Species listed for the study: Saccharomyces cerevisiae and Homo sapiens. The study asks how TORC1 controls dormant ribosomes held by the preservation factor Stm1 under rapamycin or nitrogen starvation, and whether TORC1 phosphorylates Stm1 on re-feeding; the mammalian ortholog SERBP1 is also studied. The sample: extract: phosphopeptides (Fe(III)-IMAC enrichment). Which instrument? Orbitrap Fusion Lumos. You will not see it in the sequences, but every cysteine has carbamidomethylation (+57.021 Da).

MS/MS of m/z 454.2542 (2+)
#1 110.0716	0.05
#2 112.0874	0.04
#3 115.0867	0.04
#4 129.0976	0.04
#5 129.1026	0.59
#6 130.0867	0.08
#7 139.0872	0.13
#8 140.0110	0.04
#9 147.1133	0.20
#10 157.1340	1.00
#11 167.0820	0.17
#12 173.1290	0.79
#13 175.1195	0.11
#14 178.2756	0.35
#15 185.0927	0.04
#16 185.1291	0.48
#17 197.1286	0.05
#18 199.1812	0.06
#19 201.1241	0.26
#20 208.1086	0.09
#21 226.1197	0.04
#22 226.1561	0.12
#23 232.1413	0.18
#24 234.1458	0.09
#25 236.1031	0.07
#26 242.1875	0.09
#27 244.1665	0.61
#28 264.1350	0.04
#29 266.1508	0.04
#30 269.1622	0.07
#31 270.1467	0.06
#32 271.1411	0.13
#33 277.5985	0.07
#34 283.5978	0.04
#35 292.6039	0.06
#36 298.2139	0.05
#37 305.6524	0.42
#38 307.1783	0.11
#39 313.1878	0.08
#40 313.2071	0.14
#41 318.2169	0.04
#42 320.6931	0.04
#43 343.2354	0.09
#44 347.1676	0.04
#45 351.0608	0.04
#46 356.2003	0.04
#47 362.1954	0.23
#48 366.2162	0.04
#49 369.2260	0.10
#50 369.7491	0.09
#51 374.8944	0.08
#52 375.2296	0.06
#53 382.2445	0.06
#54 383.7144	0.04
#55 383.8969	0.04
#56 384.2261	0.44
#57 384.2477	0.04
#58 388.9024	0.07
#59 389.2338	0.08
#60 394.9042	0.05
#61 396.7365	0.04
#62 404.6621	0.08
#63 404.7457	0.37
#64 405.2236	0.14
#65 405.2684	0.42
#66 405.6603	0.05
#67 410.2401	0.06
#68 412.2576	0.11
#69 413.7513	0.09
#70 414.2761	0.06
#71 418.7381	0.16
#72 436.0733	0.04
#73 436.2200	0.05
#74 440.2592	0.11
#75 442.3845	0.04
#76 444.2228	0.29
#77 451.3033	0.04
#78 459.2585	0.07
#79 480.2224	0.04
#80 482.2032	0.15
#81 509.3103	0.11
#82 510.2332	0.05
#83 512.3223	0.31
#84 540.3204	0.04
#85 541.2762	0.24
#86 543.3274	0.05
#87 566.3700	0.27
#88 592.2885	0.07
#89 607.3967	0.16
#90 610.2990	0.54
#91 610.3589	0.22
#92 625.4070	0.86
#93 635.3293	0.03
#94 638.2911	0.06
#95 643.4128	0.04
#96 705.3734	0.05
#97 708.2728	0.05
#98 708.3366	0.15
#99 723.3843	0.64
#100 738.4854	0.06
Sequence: ALIKT(ph)GPK
Assignment confidence: 50%
Not ruled out: ALIKT(ph)PGK 20%; something else 30%
Measured neutral mass: 906.494 Da
Fragment annotation (top candidate): 129.1026: y1-H2O | 130.0867: y1-NH3 | 147.1133: y1 | 157.1340: a2 | 185.1291: b2 | 226.1561: y2-H2O | 242.1875: internal-IK | 244.1665: y2 | 298.2139: b3 | 305.6524: y5(2+) | 313.2071: y6-H3PO4(2+) | 362.1954: y6(2+) | 369.7491: y7-H3PO4(2+) | 384.2261: y4-H3PO4 | 405.2684: parent-H3PO4(2+) | 418.7381: y7(2+) | 480.2224: internal-IKT(ph)G | 482.2032: y4 | 512.3223: y5-H3PO4 | 566.3700: b6-H3PO4 | 592.2885: y5-H2O | 610.2990: y5 | 625.4070: y6-H3PO4 | 705.3734: y6-H2O | 723.3843: y6 | 738.4854: y7-H3PO4